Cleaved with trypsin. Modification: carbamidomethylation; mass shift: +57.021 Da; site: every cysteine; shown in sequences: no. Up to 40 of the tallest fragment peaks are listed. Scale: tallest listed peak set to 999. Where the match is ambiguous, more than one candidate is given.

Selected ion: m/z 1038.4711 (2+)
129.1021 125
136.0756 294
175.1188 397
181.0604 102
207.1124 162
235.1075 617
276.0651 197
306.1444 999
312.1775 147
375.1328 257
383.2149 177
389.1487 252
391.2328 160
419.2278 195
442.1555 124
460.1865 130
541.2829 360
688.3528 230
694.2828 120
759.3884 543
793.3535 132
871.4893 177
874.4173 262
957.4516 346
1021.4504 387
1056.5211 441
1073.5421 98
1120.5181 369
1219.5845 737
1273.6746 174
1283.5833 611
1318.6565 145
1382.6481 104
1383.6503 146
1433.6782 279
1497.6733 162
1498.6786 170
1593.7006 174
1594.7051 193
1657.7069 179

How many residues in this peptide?
18 residues.

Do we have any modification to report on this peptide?
Yes. On the peptide: oxidation on M10.

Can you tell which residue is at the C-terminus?
Arginine, written R.

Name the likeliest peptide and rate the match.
{"YAALCDVYVM[Oxidation]DAFGTAHR": "99%"}

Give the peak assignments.
136.0756: imm Y
175.1188: y1
207.1124: a2
235.1075: b2
276.0651: int. CD
306.1444: b3
312.1775: y2
375.1328: int. CDV
383.2149: y3
389.1487: int. LCD
391.2328: a4
419.2278: b4
460.1865: int. ALCD
541.2829: y5
688.3528: y6
694.2828: b6
759.3884: y7
793.3535: b7
874.4173: y8
957.4516: y9-CH4SO
1021.4504: y9
1056.5211: y10-CH4SO
1120.5181: y10
1219.5845: y11-CH4SO
1283.5833: y11
1318.6565: y12-CH4SO
1382.6481: y12
1383.6503: y12 iso1
1433.6782: y13-CH4SO
1497.6733: y13
1498.6786: y13 iso1
1593.7006: y14-CH4SO
1594.7051: y14-CH4SO iso1
1657.7069: y14

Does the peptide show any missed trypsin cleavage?
None were missed.

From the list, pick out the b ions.
b2, b3, b4, b6 and b7.

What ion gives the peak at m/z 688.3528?
It is y6 at m/z 688.3528: the last 6 residues (FGTAHR), charge 1+.